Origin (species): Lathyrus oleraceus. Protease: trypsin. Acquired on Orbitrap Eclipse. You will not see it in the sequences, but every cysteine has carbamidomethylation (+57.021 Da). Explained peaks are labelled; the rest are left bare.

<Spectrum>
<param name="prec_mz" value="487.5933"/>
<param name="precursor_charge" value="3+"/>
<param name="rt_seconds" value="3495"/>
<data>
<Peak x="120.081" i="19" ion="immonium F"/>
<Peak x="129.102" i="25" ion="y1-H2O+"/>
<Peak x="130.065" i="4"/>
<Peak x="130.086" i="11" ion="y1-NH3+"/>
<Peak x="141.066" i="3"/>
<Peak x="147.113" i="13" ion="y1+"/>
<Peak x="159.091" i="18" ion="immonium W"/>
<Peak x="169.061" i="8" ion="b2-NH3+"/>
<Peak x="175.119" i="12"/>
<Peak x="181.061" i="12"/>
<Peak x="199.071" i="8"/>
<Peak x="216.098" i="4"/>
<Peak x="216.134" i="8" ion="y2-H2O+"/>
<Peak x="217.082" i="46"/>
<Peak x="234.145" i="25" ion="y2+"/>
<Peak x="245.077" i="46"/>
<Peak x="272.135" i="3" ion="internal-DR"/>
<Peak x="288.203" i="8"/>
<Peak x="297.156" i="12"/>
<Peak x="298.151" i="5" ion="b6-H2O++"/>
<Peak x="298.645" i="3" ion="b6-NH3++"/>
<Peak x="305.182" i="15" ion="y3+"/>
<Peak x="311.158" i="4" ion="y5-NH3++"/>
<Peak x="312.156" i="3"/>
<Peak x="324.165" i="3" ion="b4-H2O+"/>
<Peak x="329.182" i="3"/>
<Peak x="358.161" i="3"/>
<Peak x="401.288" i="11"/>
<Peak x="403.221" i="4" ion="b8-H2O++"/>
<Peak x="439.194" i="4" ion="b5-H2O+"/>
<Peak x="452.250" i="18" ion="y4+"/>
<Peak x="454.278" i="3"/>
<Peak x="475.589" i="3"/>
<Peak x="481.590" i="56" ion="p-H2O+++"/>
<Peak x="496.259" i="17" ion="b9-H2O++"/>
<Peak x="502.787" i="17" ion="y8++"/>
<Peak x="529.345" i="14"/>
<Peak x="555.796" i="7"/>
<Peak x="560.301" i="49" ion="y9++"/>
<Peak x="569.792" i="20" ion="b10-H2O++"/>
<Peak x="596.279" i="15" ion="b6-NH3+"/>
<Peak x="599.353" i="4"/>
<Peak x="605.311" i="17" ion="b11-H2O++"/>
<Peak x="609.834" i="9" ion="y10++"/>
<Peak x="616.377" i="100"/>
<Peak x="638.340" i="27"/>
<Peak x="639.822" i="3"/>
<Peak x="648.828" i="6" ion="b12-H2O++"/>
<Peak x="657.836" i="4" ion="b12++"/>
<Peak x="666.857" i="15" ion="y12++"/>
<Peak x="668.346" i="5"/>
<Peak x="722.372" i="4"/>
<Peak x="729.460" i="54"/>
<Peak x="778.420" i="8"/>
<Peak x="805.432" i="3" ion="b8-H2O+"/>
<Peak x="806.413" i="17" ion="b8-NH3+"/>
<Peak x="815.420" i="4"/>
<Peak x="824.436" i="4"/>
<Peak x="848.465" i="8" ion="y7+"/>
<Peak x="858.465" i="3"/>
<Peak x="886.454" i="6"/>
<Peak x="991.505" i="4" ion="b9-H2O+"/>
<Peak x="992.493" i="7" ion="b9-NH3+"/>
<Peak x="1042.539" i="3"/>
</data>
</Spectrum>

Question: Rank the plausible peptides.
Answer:
#1 QGGVDRPLWFASK - very high, 99%

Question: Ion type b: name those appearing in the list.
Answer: b12.

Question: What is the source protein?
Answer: Chlorophyll a-b binding protein 3, chloroplastic (lhca3, Q32904, Pisum sativum), residues 50 to 62; the same sequence is also encoded elsewhere (other genes: 1).

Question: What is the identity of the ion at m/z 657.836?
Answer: m/z 657.836 = b12++; the first 12 residues (QGGVDRPLWFAS), charge 2+.

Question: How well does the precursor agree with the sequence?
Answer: Error +0.6 ppm vs. calculated m/z 487.5930.